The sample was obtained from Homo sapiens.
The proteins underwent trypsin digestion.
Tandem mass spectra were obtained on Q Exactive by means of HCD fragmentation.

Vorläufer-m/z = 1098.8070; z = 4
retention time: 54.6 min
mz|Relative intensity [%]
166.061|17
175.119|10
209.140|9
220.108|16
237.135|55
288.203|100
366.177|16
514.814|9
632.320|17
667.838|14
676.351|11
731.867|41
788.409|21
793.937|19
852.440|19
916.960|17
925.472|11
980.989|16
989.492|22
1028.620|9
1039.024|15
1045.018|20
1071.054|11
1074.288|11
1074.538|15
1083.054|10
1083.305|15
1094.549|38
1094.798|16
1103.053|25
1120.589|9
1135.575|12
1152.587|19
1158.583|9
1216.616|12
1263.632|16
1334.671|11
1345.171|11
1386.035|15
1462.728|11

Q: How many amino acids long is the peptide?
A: 37 residues in total.

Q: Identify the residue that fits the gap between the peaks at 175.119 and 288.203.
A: With a residue mass of 113.084, leucine or isoleucine (L/I) matches the gap of 113.084.

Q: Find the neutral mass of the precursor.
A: The neutral mass is 4391.199 Da, from (m/z − 1.00728) × 4.

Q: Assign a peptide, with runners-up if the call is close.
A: VHEEEIRELQAQLQEQQVQVEM(ox)DMSKPDLTAALRDIR (90%); alternatively VHEEEIRELQAQLQEQQVQVEMDM(ox)SKPDLTAALRDIR (5%)
These differ only in where the modification sits.

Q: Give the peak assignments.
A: 175.119 -> y1, 288.203 -> y2, 1028.620 -> y9, 514.814 -> y9++, 793.937 -> y14++, 989.492 -> y17++, 1039.024 -> y18++, 1103.053 -> y19++, 1152.587 -> y20++, 1216.616 -> y21++, 1345.171 -> y23++, 1386.035 -> y35+++, 237.135 -> b2, 366.177 -> b3, 1135.575 -> b9, 1263.632 -> b10, 632.320 -> b10++, 1334.671 -> b11, 667.838 -> b11++, 1462.728 -> b12, 731.867 -> b12++, 788.409 -> b13++, 852.440 -> b14++, 916.960 -> b15++, 980.989 -> b16++, 1045.018 -> b17++, 1094.549 -> b18++, 1158.583 -> b19++, 1071.054 -> y19-CH4SO++, 1120.589 -> y20-CH4SO++, 209.140 -> a2

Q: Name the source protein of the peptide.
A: Desmin (DES, P17661), residues 242 to 278.

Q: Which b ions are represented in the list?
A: b2, b3, b9, b10, b11, b12, b13, b14, b15, b16, b17, b18 and b19.

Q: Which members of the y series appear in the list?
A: y1, y2, y9, y14, y17, y18, y19, y20, y21, y23 and y35.